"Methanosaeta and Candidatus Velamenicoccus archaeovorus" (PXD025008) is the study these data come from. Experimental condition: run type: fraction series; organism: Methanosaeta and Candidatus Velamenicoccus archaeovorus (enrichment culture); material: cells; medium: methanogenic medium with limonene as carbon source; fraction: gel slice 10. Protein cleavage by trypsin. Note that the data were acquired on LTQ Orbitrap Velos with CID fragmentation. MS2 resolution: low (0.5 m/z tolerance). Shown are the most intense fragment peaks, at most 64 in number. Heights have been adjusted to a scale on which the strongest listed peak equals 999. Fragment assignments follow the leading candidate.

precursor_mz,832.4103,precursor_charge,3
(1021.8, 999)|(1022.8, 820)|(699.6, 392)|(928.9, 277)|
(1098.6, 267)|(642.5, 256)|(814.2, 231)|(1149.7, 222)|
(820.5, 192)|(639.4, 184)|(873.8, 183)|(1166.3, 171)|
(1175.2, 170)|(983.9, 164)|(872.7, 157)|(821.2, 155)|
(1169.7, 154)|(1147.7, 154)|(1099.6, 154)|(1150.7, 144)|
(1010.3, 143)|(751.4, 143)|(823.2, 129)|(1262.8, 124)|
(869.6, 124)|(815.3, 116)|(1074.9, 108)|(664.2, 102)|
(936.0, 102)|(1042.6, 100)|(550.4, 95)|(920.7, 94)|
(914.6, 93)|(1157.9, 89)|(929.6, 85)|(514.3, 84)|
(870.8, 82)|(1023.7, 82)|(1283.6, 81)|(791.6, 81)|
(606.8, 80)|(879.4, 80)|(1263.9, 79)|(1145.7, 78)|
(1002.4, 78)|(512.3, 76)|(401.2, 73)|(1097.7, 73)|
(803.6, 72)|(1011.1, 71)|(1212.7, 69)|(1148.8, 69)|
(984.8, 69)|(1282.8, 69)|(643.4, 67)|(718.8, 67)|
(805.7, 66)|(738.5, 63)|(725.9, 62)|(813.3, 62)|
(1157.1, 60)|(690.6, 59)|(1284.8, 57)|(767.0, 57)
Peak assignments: 639.4: y5, 738.5: y6 +V, 869.6: y7 +M, 1098.6: y9 +N[+0.9840]N, 1169.7: y10 +A, 1283.6: y11 +N, 642.5: y11++, 791.6: y14++ +QGL, 751.4: b7, 914.6: b8 +Y, 1042.6: b9 +Q, 1212.7: b11 +GL, 606.8: b11++, 664.2: b12++ +N, 699.6: b13++ +A, 814.2: b15++ +N[+0.9840]N, 879.4: b16++ +M, 1175.2: b21++, 1166.3: b21-H2O++, 870.8: y7 M+1, 1284.8: y11 M+1
Peptide: HQLLGMAYQGLNAN[+0.9840]NMVYETVK
Confidence in the match: 50%
Alternative assignments: HQLLGMAYQGLNANN[+0.9840]MVYETVK, 45%
These differ only in where the modification sits.
Measured neutral mass: 2494.209 Da